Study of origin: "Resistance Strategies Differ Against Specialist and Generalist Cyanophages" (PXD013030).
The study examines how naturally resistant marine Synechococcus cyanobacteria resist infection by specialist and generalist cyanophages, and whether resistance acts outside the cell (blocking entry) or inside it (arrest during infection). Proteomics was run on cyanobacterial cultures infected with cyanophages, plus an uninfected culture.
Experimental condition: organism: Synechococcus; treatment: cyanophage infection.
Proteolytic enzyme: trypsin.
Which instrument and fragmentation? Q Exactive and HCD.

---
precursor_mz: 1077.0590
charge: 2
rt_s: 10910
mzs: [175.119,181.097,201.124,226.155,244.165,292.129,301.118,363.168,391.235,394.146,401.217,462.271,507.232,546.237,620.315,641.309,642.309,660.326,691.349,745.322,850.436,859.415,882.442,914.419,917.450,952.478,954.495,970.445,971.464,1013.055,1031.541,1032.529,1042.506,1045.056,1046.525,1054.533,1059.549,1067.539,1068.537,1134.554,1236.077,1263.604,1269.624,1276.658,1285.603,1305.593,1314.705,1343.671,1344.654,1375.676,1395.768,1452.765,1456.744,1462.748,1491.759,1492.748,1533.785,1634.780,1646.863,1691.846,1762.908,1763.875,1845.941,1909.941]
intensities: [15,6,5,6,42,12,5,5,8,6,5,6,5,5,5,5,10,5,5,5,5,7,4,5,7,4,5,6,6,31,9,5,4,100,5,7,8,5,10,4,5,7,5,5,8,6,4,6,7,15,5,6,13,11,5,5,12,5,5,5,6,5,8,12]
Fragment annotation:
m/z 244.165: y2+ +PK
m/z 391.235: y3+ +F
m/z 462.271: y4+ +A
m/z 1462.748: y13+
m/z 1533.785: y14+ +A
m/z 1646.863: y15+ +L
m/z 394.146: b3+ +M(ox)VM(ox)
m/z 507.232: b4+ +L
m/z 620.315: b5+ +L
m/z 691.349: b6+ +A
m/z 1691.846: b15+
m/z 1909.941: b17+ +AF
m/z 226.155: y2-H2O+
m/z 859.415: b8-H2O+
m/z 1344.654: b12-H2O+
m/z 1845.941: b17-CH4SO+
m/z 1045.056: precursor-CH4SO++
m/z 1068.537: precursor-NH3++
Putative peptide: M(ox)VM(ox)LLAGEESIRDTIAFPK
Confidence: probable
Monoisotopic mass: 2152.0908 Da | Share of listed intensity explained: 45% | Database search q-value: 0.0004 | Observed mass: 2152.103 Da | Order taken from the database: M1-M3, G7-I15, P18-K19